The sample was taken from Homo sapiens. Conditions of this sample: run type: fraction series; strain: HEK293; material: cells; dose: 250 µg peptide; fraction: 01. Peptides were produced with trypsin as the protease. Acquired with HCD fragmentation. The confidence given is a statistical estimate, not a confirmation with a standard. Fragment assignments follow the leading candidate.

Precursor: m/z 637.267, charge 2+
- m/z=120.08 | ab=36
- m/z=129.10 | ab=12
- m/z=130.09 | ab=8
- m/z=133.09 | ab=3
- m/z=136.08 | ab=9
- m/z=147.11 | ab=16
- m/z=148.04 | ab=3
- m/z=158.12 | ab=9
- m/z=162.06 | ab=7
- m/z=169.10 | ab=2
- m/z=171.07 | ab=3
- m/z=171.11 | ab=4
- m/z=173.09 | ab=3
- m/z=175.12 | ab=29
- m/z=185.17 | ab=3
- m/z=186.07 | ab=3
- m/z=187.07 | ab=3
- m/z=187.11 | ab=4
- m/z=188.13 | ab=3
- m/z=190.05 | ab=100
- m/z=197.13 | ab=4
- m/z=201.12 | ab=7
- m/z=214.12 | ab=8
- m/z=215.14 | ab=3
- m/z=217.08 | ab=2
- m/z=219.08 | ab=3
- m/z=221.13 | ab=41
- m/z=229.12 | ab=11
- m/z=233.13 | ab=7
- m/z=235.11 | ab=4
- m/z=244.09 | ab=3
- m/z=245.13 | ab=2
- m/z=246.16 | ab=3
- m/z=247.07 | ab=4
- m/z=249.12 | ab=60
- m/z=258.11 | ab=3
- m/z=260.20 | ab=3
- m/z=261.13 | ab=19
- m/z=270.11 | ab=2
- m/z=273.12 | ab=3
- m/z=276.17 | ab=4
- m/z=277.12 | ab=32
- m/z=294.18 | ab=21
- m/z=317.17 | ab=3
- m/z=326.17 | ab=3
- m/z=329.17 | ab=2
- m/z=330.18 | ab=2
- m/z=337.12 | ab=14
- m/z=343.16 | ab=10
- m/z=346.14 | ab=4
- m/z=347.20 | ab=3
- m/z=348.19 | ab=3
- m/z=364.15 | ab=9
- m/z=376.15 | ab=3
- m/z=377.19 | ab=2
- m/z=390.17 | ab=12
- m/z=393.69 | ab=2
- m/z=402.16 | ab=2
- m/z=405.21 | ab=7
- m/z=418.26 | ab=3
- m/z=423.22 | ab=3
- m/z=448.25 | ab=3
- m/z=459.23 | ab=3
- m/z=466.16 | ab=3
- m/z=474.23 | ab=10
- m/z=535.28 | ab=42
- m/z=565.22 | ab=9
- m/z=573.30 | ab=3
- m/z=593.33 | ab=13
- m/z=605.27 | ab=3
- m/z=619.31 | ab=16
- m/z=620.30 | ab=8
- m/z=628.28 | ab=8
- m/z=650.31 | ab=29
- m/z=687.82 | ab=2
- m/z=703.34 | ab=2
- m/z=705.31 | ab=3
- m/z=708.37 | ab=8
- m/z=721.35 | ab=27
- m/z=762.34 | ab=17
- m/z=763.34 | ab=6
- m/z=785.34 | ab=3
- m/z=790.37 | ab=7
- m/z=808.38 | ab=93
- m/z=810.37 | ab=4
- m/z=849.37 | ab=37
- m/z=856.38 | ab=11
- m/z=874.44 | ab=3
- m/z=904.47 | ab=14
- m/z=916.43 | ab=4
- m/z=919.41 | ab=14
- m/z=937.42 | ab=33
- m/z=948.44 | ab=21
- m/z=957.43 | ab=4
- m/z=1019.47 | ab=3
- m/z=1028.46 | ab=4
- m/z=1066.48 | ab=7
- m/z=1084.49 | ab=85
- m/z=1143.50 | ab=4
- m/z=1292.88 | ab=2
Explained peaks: 120.08 imm(F), 162.06 a1, 173.09 int(TA), 175.12 y1, 187.07 int(AD), 190.05 b1, 217.08 int(ES), 249.12 int(FE-CO), 273.12 b2-CH4SO, 276.17 y2, 277.12 int(FE), 330.18 y3-NH3, 337.12 b2, 346.14 int(FES-H2O), 347.20 y3, 364.15 int(FES), 402.16 b3-CH4SO, 448.25 y4, 466.16 b3, 535.28 y5, 605.27 precursor-CH4SO(2+), 650.31 y6, 703.34 y7-H2O, 721.35 y7, 790.37 y8-H2O, 808.38 y8, 919.41 y9-H2O, 937.42 y9, 1066.48 y10-H2O, 1084.49 y10
Putative IDs: {"(ac)-M(ox)FESADSTATR": "99%"}
Modifications: acetylation on the N-terminus and oxidation on M1 | Elemental formula: C51H80N14O22S | Organism: Homo sapiens | Precursor neutral mass: 1272.519 Da